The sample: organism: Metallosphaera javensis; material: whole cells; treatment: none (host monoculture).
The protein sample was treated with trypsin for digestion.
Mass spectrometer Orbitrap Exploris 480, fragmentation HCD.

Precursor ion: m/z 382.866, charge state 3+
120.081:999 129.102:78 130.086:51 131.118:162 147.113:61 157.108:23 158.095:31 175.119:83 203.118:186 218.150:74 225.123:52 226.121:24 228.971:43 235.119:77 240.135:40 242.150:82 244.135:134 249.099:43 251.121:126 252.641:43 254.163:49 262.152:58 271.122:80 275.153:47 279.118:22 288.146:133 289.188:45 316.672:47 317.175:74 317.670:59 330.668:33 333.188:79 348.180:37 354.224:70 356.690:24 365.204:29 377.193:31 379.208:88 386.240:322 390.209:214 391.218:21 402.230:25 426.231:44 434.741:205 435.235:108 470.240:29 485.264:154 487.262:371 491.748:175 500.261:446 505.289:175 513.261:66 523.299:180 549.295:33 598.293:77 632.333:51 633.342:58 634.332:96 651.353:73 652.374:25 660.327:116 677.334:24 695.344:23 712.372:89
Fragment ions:
y1 175.119
y3 333.188
y4 390.209
y5 487.262
y5++ 244.135
y7 712.372
y7++ 356.690
y8++ 434.741
y9++ 500.261
b2 279.118
b5 660.327
b5++ 330.668
y1-H2O 157.108
y1-NH3 158.095
y5-NH3 470.240
y6-NH3 598.293
y7-NH3 695.344
y7-NH3++ 348.180
y8-NH3++ 426.231
y9-NH3++ 491.748
a2 251.121
a5 632.333
prec-NH3+++ 377.193
int(RP) 254.163
int(MR) 288.146
int(MRPQ) 513.261
F immonium 120.081
Top hit: FMRPQPGSAR, near certain
Modified residues: none
Formula: C49H79N17O13S
Monoisotopic mass: 1145.5764 Da
Cleavages seen: 7 of 9
Measured neutral mass: 1145.576 Da
Order taken from the database: P4-Q5, S8-A9